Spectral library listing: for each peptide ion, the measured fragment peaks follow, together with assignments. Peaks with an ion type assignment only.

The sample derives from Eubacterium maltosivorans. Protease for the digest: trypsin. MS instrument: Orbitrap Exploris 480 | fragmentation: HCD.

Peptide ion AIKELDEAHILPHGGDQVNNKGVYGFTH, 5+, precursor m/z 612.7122
[110.0713,79] immonium H|[120.0808,28] immonium F|[136.0763,16] immonium Y|[156.0765,86] y1|[157.1336,100] a2|[185.1285,18] b2|[257.1238,23] y2|[312.6476,13] y5++
[461.2112,16] y4|[504.2608,26] b9++|[508.9371,11] b14+++|[511.7567,28] y9++|[566.2886,34] b16+++|[575.8851,14] y26^5|[608.9843,13] b17+++|[609.3116,18] precursor-NH3^5
[624.2706,38] y5|[641.9985,12] b18+++|[723.3454,13] y6|[780.3687,67] y7|[913.9343,23] y17++
Est. probability: 99%

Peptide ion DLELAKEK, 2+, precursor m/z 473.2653
[129.1020,19] y1-H2O|[201.1232,100] a2|[229.1183,28] b2|[358.1589,15] b3|[404.2507,7] y3|[415.7503,8] y7++|[475.2890,23] y4|[588.3731,37] y5
[699.3975,17] y6-H2O|[717.4121,58] y6
Est. probability: 99%